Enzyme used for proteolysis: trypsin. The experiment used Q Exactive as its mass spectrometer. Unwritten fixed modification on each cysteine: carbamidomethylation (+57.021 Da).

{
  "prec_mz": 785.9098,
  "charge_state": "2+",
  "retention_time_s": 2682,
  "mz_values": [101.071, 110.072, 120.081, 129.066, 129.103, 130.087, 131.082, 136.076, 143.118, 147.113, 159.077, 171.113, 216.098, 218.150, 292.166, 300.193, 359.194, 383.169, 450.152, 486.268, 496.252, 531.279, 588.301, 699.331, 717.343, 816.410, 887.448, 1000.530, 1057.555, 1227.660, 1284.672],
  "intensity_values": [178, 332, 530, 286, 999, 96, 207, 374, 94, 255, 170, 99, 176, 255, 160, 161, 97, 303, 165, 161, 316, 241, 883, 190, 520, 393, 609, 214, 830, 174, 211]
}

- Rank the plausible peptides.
  GAGTGGLGLAVEGPSEAK
Reliability: 99%
Also possible: none

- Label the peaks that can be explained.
  101.071  a2
129.066  b2
129.103  y1-H2O
130.087  y1-NH3
131.082  internal GT-CO
143.118  internal GL-CO
147.113  y1
159.077  internal GT
171.113  internal GL
216.098  internal GTG
218.150  y2
383.169  b6-H2O
496.252  b7-H2O
531.279  y5
588.301  y6
699.331  y7-H2O
717.343  y7
816.410  y8
887.448  y9
1000.530  y10
1057.555  y11
1227.660  y13
1284.672  y14

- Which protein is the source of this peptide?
  Filamin A (FLNA, F7BH02), residues 1382 to 1399.

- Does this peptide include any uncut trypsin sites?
  Count: 0.

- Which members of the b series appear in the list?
  b2.

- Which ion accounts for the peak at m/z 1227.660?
  The annotation at m/z 1227.660 is y13, which stands for the last 13 residues (GLGLAVEGPSEAK), charge 1+.